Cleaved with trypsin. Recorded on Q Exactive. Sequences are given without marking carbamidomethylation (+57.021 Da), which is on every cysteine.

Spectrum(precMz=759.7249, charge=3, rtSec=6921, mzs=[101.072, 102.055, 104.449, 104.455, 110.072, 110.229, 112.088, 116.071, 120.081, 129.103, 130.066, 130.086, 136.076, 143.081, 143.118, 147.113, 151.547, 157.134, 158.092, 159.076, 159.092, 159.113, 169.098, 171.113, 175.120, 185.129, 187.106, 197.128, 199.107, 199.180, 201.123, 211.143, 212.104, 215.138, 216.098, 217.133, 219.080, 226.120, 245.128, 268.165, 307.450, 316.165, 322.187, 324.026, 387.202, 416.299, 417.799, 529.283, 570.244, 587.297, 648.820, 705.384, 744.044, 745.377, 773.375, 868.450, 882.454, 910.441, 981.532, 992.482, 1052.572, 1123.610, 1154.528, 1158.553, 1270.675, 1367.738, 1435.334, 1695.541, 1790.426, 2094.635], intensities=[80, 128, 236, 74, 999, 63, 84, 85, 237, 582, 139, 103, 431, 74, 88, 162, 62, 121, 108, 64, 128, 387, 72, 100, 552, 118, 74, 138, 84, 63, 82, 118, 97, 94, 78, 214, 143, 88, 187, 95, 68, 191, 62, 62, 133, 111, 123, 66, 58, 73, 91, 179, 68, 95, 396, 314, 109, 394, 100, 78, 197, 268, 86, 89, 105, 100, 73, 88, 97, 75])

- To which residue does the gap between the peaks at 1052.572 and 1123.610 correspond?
  The spacing of 71.038 matches alanine (A), whose residue mass is 71.037.

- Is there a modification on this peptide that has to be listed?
  No modifications to list.

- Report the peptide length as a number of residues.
  20 residues long.

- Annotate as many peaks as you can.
  m/z 175.12: y1
m/z 416.30: y3
m/z 705.38: y6
m/z 868.45: y7
m/z 981.53: y8
m/z 1052.57: y9
m/z 1123.61: y10
m/z 1270.68: y11
m/z 1367.74: y12
m/z 773.38: b7
m/z 910.44: b8
m/z 648.82: b12^2
m/z 158.09: y1-NH3
m/z 143.08: int(AA)
m/z 157.13: int(AL-CO)
m/z 159.08: int(AS)
m/z 185.13: int(AL)
m/z 217.13: int(PF-CO)
m/z 245.13: int(PF)
m/z 316.17: int(PFA)
m/z 387.20: int(PFAA)
m/z 102.06: imm. E
m/z 110.07: imm. H
m/z 112.09: imm. R-NH3
m/z 120.08: imm. F
m/z 136.08: imm. Y

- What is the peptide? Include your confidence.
  - LRDTASEHPFAALYSSDLKR: confident